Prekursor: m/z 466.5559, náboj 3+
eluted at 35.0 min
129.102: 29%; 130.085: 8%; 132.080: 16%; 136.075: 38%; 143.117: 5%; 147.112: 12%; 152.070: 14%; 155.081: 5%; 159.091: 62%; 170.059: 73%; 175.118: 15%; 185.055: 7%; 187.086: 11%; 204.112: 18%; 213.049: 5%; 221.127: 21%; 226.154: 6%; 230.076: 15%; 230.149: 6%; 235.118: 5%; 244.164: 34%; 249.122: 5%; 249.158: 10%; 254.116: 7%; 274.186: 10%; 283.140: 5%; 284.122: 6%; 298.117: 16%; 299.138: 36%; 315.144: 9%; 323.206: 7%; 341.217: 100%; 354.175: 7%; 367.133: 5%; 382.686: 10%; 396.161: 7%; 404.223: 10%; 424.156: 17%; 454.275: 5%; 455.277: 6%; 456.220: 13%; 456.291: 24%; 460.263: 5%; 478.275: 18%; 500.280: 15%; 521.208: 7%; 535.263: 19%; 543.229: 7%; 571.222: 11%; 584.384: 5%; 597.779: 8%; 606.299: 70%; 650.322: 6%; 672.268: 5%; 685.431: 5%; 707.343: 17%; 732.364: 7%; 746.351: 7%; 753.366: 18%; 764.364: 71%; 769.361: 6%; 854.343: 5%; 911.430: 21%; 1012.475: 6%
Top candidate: WQATFGGGDHPPK (99%)
Modifications: none
Elemental formula: C64H88N18O18
Calculated monoisotopic mass: 1396.6524 Da
Mass error: -4.7 ppm
Share of listed intensity explained: 49%
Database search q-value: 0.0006
From protein: Glutathione S-transferase class-mu 26 kDa isozyme (P08515)
Residues: 206-218
Neutral mass: 1396.646 Da
Cleavage: one end was not made by the enzyme
Order not shown by the fragments: W1-Q2, G8-D9
Identified fragments: 129.102 (y1-H2O), 130.085 (y1-NH3), 147.112 (y1), 159.091 (immonium W), 221.127 (TF-CO internal), 226.154 (y2-H2O), 230.076 (GGD internal), 235.118 (HP internal), 244.164 (y2), 249.122 (TF internal), 298.117 (b2-NH3), 315.144 (b2), 323.206 (y3-H2O), 341.217 (y3), 354.175 (y7++), 367.133 (GGDH internal), 382.686 (y8++), 456.220 (y9++), 460.263 (y4-H2O), 478.275 (y4), 597.779 (y12-NH3++), 650.322 (y6), 707.343 (y7), 746.351 (y8-H2O), 764.364 (y8), 911.430 (y9), 1012.475 (y10)

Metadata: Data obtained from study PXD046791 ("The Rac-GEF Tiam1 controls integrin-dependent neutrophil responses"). Biological source: Mus musculus. Conditions of this sample: material: neutrophils; treatment: fMLP; bait GST-Rac1-G15A; extract: GST-Rac1-G15A pull-down, high-pH reversed-phase fractions. For digestion, trypsin was used. Acquisition: HCD on Orbitrap Fusion Lumos.